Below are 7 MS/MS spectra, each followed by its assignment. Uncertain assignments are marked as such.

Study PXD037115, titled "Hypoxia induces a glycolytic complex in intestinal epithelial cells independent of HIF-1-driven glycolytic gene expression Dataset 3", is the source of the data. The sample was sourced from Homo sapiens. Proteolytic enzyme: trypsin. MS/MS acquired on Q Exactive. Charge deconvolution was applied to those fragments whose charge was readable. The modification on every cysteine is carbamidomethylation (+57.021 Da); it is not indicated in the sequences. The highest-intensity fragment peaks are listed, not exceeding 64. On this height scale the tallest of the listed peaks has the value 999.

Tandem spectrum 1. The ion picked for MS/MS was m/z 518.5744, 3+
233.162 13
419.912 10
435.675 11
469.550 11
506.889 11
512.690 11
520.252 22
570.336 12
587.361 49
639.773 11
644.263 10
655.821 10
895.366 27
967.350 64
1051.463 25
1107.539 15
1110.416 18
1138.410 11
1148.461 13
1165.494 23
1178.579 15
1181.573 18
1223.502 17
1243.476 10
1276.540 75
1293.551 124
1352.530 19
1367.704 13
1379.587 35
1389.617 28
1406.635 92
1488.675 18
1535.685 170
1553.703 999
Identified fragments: 1553.703 -> precursor | 1293.551 -> y10 | 1406.635 -> y11 | 967.350 -> b7 | 587.361 -> y5 | 1379.587 -> b11 | 1389.617 -> y11-17 | 1165.494 -> y9 | 1110.416 -> a9 | 233.162 -> a2 | 1148.461 -> y9-17 | 570.336 -> y5-17 | 1138.410 -> b9 | 469.550 -> y11^3
Top hit: FLQDYFDGNLKR with a calcium ion in place of two protons (+37.947 Da); the site is not settled (confidence 90%)
Protein match: Protein disulfide-isomerase A3 (PDIA3, P30101) | Taxon: Homo sapiens

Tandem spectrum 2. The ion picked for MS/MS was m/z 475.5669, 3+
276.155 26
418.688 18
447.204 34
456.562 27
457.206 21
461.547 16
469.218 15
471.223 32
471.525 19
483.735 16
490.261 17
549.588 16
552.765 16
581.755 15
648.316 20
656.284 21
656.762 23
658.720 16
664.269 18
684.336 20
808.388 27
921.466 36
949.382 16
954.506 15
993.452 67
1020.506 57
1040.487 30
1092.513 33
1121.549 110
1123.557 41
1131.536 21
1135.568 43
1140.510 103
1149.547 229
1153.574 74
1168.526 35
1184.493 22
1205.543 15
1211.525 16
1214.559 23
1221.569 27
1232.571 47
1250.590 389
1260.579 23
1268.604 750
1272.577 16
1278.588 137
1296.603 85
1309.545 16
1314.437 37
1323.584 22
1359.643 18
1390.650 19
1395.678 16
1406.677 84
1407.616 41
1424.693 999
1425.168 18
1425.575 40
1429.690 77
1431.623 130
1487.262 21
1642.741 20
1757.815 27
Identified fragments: 1424.693 -> precursor | 1268.604 -> y11 | 1250.590 -> y11-18 | 1149.547 -> b11 | 1278.588 -> b12 | 1121.549 -> a11 | 1153.574 -> y10 | 1135.568 -> y10-18 | 1040.487 -> y9 | 456.562 -> y12^3 | 276.155 -> y2 | 1260.579 -> b12-18 | 1131.536 -> b11-18 | 684.336 -> y12^2
Top hit: GVDLVLNSLAEEK plus a calcium ion in place of two protons (+37.947 Da), site not determined (confidence 80%)

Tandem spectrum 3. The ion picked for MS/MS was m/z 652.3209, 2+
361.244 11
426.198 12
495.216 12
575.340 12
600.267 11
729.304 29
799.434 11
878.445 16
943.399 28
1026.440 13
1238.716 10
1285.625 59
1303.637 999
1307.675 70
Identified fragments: 1303.637 -> precursor | 729.304 -> b7 | 943.399 -> b9 | 878.445 -> y8 | 1026.440 -> b10-18 | 495.216 -> b5-18 | 426.198 -> b4 | 575.340 -> y5 | 361.244 -> y3 | 600.267 -> b6
Top hit: QD(-h2o)SLSSEVDTLK (confidence 25%); else QDS(-h2o)LSSEVDTLK (confidence 15%)

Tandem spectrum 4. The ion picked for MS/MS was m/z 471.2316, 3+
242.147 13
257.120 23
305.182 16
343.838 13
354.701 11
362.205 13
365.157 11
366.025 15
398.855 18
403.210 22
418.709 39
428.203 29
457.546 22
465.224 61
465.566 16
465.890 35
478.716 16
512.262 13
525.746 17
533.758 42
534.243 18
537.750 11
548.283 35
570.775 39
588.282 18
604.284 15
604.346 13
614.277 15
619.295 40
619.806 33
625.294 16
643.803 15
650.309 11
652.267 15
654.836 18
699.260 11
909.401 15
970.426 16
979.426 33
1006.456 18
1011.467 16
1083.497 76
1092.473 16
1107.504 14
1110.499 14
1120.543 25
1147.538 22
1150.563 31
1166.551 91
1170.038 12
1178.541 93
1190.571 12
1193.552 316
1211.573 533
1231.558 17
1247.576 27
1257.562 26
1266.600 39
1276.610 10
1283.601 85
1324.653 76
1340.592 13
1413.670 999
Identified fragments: 1211.573 -> y11 | 1193.552 -> y11-18 | 1178.541 -> b11 | 1083.497 -> y10 | 1324.653 -> y12 | 465.224 -> precursor-18^3 | 533.758 -> y10-17^2 | 548.283 -> y5 | 1247.576 -> b12-18 | 305.182 -> y3 | 970.426 -> y9 | 465.566 -> precursor-17^3 | 652.267 -> b6 | 1107.504 -> b10 | 362.205 -> y4
Top hit: SIQLDGLVWGASK + a calcium ion in place of two protons (+37.947 Da) (site open) (confidence 90%)
Protein match: Elongation factor 1-delta (EEF1D, P29692) | Taxon: Homo sapiens

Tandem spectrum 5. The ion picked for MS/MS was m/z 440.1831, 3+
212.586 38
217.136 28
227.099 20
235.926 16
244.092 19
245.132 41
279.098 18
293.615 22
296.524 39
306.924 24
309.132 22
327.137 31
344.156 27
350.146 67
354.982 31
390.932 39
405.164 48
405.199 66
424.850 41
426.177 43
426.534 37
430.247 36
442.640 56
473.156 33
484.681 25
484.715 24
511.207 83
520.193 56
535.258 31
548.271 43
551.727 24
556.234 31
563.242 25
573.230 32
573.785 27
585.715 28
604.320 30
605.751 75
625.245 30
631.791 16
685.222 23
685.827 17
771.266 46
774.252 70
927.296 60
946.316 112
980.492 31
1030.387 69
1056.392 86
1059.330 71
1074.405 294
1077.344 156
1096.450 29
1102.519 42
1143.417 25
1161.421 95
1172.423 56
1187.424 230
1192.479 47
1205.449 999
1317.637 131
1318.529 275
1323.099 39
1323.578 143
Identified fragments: none made
Top hit: unassigned

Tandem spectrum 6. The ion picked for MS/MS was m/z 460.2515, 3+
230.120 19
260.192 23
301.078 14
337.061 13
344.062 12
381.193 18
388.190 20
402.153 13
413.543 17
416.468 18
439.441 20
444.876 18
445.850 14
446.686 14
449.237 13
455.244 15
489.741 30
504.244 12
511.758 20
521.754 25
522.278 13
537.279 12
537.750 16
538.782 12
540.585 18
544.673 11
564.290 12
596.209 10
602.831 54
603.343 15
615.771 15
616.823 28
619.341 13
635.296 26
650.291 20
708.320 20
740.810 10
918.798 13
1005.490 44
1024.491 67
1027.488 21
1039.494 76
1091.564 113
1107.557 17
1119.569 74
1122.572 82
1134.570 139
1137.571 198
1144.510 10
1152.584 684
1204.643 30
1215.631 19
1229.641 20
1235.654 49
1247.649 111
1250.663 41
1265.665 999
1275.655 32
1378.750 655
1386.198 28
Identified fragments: none made
Top hit: unknown

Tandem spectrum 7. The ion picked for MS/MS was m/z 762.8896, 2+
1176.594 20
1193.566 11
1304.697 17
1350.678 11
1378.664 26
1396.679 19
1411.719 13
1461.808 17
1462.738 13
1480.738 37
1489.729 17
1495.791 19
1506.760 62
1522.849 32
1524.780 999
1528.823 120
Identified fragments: 1524.780 -> precursor | 1378.664 -> b12 | 1176.594 -> y10 | 1304.697 -> y11 | 1350.678 -> a12
Top hit: GYKHTLNQIDSVK with a sodium ion in place of a proton (+21.982 Da) (unlocalised) (confidence 40%)